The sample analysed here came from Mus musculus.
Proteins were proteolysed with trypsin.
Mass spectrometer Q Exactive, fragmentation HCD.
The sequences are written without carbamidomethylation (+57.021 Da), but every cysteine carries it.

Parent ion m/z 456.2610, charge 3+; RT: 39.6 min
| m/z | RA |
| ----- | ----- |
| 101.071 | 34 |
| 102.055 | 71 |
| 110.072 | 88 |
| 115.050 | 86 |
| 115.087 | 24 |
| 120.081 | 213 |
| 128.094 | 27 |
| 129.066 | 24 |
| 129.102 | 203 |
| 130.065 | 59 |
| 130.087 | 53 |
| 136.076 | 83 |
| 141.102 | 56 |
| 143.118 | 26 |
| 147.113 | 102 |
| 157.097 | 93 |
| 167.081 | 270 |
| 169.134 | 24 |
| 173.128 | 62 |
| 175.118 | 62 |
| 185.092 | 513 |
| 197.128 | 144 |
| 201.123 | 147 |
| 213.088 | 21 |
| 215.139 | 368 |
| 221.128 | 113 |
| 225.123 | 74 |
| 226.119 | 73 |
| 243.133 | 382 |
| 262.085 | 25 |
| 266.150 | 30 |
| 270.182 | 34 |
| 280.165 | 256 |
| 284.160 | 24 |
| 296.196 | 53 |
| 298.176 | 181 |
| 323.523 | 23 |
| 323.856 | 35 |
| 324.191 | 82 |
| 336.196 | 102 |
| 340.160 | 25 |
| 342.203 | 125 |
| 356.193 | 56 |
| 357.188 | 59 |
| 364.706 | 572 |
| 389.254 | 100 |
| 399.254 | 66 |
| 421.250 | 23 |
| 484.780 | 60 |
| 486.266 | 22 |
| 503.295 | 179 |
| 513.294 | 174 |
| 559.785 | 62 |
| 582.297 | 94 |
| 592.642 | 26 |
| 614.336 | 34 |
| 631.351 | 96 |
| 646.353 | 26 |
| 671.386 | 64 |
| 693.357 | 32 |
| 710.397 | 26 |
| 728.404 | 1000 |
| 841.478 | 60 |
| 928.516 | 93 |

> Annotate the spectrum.
147.113 y1+ +K, 389.254 y2+ +K[GG], 503.295 y3+ +N, 631.351 y4+ +Q, 728.404 y5+ +P, 364.706 y5++, 841.478 y6+ +I, 421.250 y6++, 928.516 y7+ +S, 513.294 y8++ +P, 243.133 b2+ +EL, 342.203 b3+ +V, 129.102 y1-H2O+, 130.087 y1-NH3+, 486.266 y3-NH3+, 614.336 y4-NH3+, 356.193 y5-NH3++, 225.123 b2-H2O+, 324.191 b3-H2O+, 102.055 a1+, 215.139 a2+, 157.097 internal-PS-CO, 167.081 internal-PS-H2O, 169.134 internal-VP-CO, 173.128 internal-SI-CO, 185.092 internal-PS, 197.128 internal-VP, 201.123 internal-SI, 226.119 internal-PQ, 266.150 internal-VPS-H2O, 280.165 internal-PSI-H2O, 284.160 internal-VPS, 298.176 internal-PSI, 340.160 internal-PQN, 357.188 internal-NK[GG], 582.297 internal-PQNK[GG], 101.071 imm. Q

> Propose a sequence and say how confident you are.
ELVPSIPQNK[GG]K (99%)

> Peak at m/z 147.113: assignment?
The identity of the m/z 147.113 peak is y1+: the last residue (K), charge 1+.